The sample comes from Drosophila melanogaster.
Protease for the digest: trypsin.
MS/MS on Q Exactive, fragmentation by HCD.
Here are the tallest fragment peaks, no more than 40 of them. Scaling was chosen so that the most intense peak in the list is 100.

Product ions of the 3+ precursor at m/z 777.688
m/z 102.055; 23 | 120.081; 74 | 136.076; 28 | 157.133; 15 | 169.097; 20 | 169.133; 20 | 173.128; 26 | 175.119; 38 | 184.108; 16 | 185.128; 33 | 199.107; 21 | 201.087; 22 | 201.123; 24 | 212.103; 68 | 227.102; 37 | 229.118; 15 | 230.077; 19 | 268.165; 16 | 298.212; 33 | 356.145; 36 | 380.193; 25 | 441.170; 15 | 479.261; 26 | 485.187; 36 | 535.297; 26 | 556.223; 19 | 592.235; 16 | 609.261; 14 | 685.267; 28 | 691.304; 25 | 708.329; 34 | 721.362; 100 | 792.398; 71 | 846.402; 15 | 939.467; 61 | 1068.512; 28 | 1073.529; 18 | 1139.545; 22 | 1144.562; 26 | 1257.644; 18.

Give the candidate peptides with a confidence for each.
* DNPNPAVPEEEAEFAGENFVR, 0.99

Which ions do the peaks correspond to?
721.362 y(6); 120.081 immonium F; 792.398 y(7); 212.103 internal-NP; 939.467 y(8); 175.119 y(1); 227.102 internal-PE; 356.145 internal-PEE; 485.187 internal-PEEE; 708.329 b(7); 685.267 internal-PEEEAE; 1068.512 y(9); 479.261 internal-PNPAV; 535.297 y(4); 380.193 internal-PNPA; 691.304 b(7)-NH3; 102.055 immonium E; 1139.545 y(10); 201.087 internal-EA; 199.107 internal-PE-CO; 169.097 internal-PA; 556.223 internal-PEEEA; 230.077 b(2); 184.108 internal-NP-CO; 592.235 b(6)-NH3; 268.165 internal-PAV; 441.170 b(4); 609.261 b(6)